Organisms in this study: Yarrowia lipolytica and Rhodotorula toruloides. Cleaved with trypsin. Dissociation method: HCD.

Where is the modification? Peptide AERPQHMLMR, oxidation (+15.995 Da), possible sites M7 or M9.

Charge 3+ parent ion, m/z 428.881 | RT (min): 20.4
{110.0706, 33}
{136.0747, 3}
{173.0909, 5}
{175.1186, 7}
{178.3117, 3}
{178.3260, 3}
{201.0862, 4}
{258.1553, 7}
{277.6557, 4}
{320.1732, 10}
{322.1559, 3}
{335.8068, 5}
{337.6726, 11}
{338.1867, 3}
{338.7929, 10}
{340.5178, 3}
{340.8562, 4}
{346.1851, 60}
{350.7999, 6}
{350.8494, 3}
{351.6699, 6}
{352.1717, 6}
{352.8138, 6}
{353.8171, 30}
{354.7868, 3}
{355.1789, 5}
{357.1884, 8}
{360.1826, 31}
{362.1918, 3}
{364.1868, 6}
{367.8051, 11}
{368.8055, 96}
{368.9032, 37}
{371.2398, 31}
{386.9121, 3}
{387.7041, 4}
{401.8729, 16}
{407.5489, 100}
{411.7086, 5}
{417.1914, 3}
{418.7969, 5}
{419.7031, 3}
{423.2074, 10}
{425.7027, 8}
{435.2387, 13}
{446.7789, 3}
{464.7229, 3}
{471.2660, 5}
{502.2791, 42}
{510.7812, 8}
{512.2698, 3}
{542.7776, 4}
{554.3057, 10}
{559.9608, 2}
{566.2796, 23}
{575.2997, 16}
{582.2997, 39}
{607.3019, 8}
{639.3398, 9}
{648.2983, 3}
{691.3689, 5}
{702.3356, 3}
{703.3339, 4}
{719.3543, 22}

The modification is placed on M9, which gives AERPQHMLM(+15.99)R. Take y2 at 322.1559, b7++ at 425.7027 and y3 at 435.2387: this evidence fits M9 and not M7.

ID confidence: almost certain, 99%
Peak labels:
407.5489	p-CH4SO+++
502.2791	y4-CH4SO
582.2997	b5
110.0706	imm(H)
360.1826	b6++
371.2398	y3-CH4SO
566.2796	y4
719.3543	b6
575.2997	y9-CH4SO++
435.2387	y3
554.3057	a5
423.2074	p-NH3+++
320.1732	y5-CH4SO++
639.3398	y5-CH4SO
510.7812	y8-CH4SO++
607.3019	y9++
425.7027	b7++
357.1884	b3
258.1553	y2-CH4SO
175.1186	y1
352.1717	y5++
351.6699	b6-NH3++
173.0909	a2
703.3339	y5
201.0862	b2
542.7776	y8++
702.3356	b6-NH3
464.7229	y7++
417.1914	b7-NH3++
322.1559	y2